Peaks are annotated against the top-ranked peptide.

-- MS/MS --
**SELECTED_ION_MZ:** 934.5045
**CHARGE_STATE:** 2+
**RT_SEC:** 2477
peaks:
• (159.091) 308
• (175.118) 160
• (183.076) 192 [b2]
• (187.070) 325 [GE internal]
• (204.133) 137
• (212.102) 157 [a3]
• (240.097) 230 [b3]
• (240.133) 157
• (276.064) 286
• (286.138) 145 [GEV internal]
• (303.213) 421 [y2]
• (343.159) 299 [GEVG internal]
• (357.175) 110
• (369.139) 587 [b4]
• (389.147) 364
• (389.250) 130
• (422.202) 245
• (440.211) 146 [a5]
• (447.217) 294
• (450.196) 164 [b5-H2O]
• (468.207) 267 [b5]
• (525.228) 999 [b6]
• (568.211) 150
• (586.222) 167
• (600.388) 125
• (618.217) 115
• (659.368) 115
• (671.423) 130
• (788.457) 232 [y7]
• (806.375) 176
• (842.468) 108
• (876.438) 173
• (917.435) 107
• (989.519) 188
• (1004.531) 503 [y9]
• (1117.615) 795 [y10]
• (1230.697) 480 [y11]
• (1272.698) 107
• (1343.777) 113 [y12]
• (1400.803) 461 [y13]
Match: AE[Dehydrated]GEVGLILSEGTVIDRK (prob. 85%); or other (prob. 15%)
Modifications: dehydration on E2
Elemental formula: C81H138N22O28
Precursor error: -5.7 ppm
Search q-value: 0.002
Protein's organism: Flavobacterium johnsoniae

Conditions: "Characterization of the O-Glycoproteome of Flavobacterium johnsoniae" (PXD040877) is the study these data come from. Sample organism: Flavobacterium johnsoniae UW101. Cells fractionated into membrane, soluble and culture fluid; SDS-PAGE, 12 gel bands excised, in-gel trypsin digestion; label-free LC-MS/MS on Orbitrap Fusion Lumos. Experimental condition: strain: UW101; material: soluble fraction; extract: SDS-PAGE gel bands, trypsin digest. enzyme=trypsin. Spectra were acquired on Orbitrap Fusion Lumos.